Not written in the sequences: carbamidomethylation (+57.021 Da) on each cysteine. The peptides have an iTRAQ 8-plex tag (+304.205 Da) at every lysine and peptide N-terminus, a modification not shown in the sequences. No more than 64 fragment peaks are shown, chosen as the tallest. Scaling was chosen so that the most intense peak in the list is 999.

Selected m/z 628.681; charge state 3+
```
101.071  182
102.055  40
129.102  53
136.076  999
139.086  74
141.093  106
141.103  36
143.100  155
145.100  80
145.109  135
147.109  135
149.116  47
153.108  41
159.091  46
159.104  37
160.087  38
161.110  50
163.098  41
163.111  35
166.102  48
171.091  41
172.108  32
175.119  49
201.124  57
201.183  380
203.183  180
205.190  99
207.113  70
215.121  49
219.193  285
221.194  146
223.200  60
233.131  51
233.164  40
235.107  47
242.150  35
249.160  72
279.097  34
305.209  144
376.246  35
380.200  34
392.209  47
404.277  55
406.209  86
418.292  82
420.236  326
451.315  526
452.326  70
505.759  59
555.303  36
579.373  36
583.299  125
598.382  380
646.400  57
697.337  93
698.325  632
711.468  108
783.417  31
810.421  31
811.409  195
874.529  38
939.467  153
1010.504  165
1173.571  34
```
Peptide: DYN[Deamidated]LQAYLFK - 0.99
Modified residues: deamidation on N3 | Theoretical neutral mass: 1883.0290 Da | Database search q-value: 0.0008 | Protein: Glucose-1-phosphate adenylyltransferase (glgC, B0JJI5) | Organism: Microcystis aeruginosa
Marked peaks: 451.32: y1 | 598.38: y2 | 711.47: y3 | 874.53: y4 | 420.24: b1 | 583.30: b2 | 698.33: b3 | 811.41: b4 | 939.47: b5 | 1010.50: b6 | 1173.57: b7 | 555.30: a2 | 783.42: a4 | 207.11: int(AY-CO) | 235.11: int(AY) | 242.15: int(LQ) | 279.10: int(YN[Deamidated]) | 101.07: Imm-Q | 136.08: Imm-Y | 305.21: tag ion

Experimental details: Species: Microcystis aeruginosa. Conditions of this sample: strain: FACHB-905; material: cells; medium: BG-11 with varied phosphorus; time: 7 days; mixed conditions: phosphorus 5.4 mg/L (2 replicates), 0.054 mg/L (3 replicates), 0 mg/L (3 replicates); fraction: SCX fraction 6. Enzyme: trypsin. Spectra were acquired by HCD fragmentation; the instrument was Q Exactive HF.